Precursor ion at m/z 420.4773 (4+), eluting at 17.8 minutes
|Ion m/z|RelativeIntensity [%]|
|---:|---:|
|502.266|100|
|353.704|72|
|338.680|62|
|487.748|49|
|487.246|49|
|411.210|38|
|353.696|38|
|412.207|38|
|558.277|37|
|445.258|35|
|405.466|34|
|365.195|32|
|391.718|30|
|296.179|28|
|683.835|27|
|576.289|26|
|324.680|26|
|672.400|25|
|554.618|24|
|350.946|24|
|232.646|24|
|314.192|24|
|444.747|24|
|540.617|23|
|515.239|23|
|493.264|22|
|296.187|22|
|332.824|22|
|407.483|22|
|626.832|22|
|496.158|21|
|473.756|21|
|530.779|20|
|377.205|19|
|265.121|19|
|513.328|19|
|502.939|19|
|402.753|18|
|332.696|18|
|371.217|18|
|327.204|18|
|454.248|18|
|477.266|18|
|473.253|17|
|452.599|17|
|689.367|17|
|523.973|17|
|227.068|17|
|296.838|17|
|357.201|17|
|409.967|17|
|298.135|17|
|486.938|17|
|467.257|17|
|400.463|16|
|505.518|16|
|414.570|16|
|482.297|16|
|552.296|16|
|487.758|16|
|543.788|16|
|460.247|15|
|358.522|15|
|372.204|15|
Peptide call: RRDFTPAELRRFD, probability 0.90
Modified residues: none; Error: +6.0 ppm; Share of listed intensity explained: 34%; Bonds covered: 4 of 12; Source protein: Membrane-associated progesterone receptor component 1 (Pgrmc1, O55022); Position in protein: 70-82
Explained peaks: 296.179 b2-17, 338.680 b5(2+), 353.704 y5(2+), 411.210 b3-17, 487.246 b8(2+), 487.748 b8(2+) isotope, 493.264 y8-18(2+), 502.266 y8(2+), 543.788 b9(2+), 558.277 b4-17, 576.289 y4-17, 683.835 y11(2+), 689.367 y5-17

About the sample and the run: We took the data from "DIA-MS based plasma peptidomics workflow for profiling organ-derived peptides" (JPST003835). Source organism: Mus musculus. Sample conditions: material: pancreas; extract: endogenous peptide extract. Note that the peptides were measured with no protease digestion. The spectra were recorded on timsTOF HT.